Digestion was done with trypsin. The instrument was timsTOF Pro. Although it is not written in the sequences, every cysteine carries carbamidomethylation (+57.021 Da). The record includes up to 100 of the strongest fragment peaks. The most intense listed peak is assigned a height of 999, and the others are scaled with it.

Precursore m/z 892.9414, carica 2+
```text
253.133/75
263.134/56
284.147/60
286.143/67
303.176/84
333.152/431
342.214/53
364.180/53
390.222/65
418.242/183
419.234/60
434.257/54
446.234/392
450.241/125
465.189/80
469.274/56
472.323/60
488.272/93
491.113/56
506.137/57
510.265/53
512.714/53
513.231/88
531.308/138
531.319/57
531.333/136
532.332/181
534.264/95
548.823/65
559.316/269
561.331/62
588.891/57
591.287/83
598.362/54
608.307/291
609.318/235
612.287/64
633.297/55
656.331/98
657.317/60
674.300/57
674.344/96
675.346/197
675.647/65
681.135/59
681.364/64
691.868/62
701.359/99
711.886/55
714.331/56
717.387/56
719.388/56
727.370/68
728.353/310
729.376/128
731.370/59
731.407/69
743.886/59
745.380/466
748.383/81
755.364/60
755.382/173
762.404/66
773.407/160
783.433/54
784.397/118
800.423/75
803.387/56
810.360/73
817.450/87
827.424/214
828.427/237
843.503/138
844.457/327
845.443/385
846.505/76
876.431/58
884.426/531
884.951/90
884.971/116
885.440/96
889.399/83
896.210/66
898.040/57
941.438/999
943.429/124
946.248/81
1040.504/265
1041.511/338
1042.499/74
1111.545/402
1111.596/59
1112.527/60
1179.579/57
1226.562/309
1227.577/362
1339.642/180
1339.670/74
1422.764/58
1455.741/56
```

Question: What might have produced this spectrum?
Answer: FANLLDAVGEFGTFQR (confidence 0.99)

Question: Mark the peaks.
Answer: 303.176 y2 +QR, 450.241 y3 +F, 608.307 y5 +GT, 755.382 y6 +F, 884.426 y7 +E, 941.438 y8 +G, 1040.504 y9 +V, 1111.545 y10 +A, 1226.562 y11 +D, 1339.670 y12 +L, 333.152 b3 +FAN, 446.234 b4 +L, 559.316 b5 +L, 674.344 b6 +D, 745.380 b7 +A, 844.457 b8 +V, 286.143 y2-NH3, 534.264 y4-NH3, 591.287 y5-NH3, 656.331 b6-H2O, 657.317 b6-NH3, 727.370 b7-H2O, 728.353 b7-NH3, 827.424 b8-NH3, 418.242 a4, 531.319 a5, 717.387 a7, 1041.511 y9 isotope

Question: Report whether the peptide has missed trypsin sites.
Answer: The peptide contains none.

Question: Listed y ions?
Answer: y2, y3, y5, y6, y7, y8, y9, y10, y11 and y12.